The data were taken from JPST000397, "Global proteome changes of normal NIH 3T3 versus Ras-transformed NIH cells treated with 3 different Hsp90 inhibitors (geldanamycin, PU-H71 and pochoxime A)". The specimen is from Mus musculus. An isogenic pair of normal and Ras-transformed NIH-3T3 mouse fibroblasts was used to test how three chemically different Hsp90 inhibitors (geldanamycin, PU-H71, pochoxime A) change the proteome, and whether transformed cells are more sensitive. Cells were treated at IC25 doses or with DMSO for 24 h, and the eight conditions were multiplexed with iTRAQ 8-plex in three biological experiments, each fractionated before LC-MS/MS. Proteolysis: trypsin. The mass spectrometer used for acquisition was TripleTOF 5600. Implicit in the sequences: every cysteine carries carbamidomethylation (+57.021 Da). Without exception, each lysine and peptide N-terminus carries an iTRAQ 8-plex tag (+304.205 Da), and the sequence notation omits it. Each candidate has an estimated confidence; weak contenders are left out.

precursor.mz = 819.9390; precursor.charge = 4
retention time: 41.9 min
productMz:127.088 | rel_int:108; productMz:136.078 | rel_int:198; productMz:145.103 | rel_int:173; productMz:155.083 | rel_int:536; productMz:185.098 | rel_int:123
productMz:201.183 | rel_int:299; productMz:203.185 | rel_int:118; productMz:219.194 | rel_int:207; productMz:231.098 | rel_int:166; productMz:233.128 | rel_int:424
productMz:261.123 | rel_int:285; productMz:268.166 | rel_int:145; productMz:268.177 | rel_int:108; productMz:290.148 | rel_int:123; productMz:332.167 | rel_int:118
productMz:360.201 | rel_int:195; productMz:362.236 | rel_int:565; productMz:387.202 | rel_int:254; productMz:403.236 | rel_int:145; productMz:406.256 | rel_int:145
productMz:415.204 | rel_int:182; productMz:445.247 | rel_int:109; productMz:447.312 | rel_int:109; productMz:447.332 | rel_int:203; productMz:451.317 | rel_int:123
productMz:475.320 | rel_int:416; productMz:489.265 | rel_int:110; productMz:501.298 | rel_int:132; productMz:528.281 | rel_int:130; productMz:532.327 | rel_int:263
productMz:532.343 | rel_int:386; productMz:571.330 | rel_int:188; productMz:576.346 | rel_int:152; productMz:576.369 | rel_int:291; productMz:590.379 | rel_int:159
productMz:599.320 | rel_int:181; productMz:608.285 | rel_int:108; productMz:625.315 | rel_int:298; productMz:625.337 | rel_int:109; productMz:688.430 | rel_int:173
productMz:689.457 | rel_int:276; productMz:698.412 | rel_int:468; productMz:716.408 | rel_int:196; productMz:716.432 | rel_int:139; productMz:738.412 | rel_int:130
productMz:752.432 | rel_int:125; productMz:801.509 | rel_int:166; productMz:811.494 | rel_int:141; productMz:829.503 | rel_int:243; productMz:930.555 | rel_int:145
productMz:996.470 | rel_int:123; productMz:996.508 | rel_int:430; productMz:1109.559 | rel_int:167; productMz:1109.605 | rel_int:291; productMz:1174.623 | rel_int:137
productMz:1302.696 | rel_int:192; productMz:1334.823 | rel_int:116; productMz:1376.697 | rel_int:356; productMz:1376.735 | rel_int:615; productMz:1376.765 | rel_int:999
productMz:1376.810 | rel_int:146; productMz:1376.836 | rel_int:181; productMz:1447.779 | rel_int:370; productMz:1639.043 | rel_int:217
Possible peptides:
  GLGPSLTEDQPGPYLAPGLLGSNIHQQGR | very strong, 99%
Molecular formula: C137[13C]7H230N41[15N]O45
Precursor mass error: +1.9 ppm
Matched intensity: 43%
Bonds covered: 15 of 28
Protein match: Bcl2-associated agonist of cell death (Bad, Q61337)
Species: Mus musculus
Precursor neutral mass: 3275.727 Da
Fragment matches:
360.20: y3
625.32: y5
738.41: y6
996.51: y9
1109.56: y10
1376.74: y13
1447.78: y14
362.24: b1
475.32: b2
532.34: b3
716.43: b5
829.50: b6
930.56: b7
1174.62: b9
1302.70: b10
608.29: y5-NH3
698.41: b5-H2O
811.49: b6-H2O
447.33: a2
688.43: a5
268.17: internal-LGP
445.25: internal-PYLA
528.28: internal-PGPYL
599.32: internal-PGPYLA
136.08: imm. Y